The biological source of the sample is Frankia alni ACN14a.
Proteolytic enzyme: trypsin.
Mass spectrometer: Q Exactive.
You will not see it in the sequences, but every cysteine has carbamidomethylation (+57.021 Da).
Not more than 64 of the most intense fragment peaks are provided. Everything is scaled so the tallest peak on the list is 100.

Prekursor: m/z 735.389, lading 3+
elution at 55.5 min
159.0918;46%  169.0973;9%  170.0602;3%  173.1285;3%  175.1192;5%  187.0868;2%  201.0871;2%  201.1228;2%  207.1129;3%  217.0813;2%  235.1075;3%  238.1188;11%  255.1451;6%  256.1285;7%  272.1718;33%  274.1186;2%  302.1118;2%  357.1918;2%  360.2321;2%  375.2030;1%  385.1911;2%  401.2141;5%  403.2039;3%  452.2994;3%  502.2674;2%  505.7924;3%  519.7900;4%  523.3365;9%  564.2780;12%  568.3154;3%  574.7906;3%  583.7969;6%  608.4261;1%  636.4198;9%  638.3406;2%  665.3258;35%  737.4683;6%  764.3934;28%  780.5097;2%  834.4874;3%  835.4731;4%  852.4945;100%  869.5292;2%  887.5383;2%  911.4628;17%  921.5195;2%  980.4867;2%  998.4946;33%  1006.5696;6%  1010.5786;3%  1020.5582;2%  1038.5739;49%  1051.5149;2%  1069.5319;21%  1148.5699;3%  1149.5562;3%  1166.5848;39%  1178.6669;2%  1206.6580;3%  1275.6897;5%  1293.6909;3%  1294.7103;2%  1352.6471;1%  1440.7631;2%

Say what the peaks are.
- 175.1192: y1 +R
- 272.1718: y2 +P
- 401.2141: y3 +E
- 564.2780: y4 +Y
- 665.3258: y5 +T
- 764.3934: y6 +V
- 911.4628: y7 +F
- 998.4946: y8 +S
- 1069.5319: y9 +A
- 1166.5848: y10 +P
- 583.7969: y10(2+)
- 452.2994: b4
- 523.3365: b5 +A
- 636.4198: b6 +L
- 737.4683: b7 +T
- 852.4945: b8 +D
- 1038.5739: b9 +W
- 519.7900: b9(2+)
- 568.3154: b10(2+) +P
- 1206.6580: b11 +A
- 1293.6909: b12 +S
- 1440.7631: b13 +F
- 255.1451: y2-17
- 980.4867: y8-18
- 1051.5149: y9-18
- 1148.5699: y10-18
- 1149.5562: y10-17
- 574.7906: y10-18(2+)
- 360.2321: b7-18(2+)
- 834.4874: b8-18
- 835.4731: b8-17
- 1020.5582: b9-18
- 1275.6897: b12-18
- 638.3406: b12-18(2+)
- 608.4261: a6
- 1010.5786: a9
- 1178.6669: a11
- 169.0973: PA internal
- 173.1285: VT-28 internal
- 201.1228: VT internal
- 207.1129: SF-28 internal
- 217.0813: TD internal
- 235.1075: SF internal
- 238.1188: PAS-18 internal
- 256.1285: PAS internal
- 274.1186: DW-28 internal
- 302.1118: DW internal
- 502.2674: PASFV internal
- 159.0918: imm W

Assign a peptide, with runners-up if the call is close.
RPVVALTDWPASFVTYEPR, 99%

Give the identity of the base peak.
The identity of the m/z 852.4945 peak is b8: the first 8 residues (RPVVALTD), charge 1+.